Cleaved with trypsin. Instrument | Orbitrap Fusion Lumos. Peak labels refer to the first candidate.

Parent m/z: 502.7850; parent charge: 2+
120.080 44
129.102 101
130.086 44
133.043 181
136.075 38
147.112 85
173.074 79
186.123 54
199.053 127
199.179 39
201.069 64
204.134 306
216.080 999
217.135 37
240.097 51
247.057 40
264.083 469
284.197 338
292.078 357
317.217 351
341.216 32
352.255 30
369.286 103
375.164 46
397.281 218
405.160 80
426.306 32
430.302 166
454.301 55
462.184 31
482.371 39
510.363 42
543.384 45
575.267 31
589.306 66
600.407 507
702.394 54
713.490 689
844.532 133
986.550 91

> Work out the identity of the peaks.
{"129.102": "y1-H2O", "130.086": "y1-NH3", "133.043": "a1", "147.112": "y1", "186.123": "y2-H2O", "204.134": "y2", "264.083": "a2", "284.197": "internal-LGL", "292.078": "b2", "317.217": "y3", "397.281": "internal-LGLL", "405.160": "b3", "430.302": "y4", "462.184": "b4", "543.384": "y5", "575.267": "b5", "600.407": "y6", "713.490": "y7", "844.532": "y8"}

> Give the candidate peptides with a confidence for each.
C(+57.02)MLGLLLGK (99%)

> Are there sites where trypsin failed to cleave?
Missed cleavages: none.

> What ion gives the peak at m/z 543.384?
The identity of the m/z 543.384 peak is y5: the last 5 residues (LLLGK), charge 1+.

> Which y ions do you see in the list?
y1, y2, y3, y4, y5, y6, y7 and y8.